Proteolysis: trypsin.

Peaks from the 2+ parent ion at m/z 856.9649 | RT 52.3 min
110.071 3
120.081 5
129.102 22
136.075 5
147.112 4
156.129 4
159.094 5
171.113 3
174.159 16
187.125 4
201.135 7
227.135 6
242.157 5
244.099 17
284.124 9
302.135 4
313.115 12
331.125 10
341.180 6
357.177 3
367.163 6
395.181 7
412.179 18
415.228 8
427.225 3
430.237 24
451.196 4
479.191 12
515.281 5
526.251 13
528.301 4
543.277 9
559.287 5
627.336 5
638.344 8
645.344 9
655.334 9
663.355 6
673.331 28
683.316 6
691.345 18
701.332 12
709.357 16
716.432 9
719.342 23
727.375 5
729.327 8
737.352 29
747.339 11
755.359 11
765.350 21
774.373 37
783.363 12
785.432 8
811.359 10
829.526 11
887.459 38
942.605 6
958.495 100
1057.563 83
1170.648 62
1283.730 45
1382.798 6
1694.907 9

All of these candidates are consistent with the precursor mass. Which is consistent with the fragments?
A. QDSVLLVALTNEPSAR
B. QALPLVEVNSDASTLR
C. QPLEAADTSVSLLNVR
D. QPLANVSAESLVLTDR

A = QDSVLLVALTNEPSAR. The number of matched b and y ions is 12 for A, 0 for B, 0 for C and 1 for D.

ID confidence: high, 99%
Fragment annotation:
171.11  int. VA
284.12  int. DSV-H2O
302.14  int. DSV
313.12  b3-H2O
331.13  b3
412.18  b4-H2O
430.24  y4
515.28  a5
526.25  b5-NH3
543.28  b5
559.29  y5
638.34  b6-H2O
673.33  y6
774.37  y7
887.46  y8
958.50  y9
1057.56  y10
1170.65  y11
1283.73  y12
1382.80  y13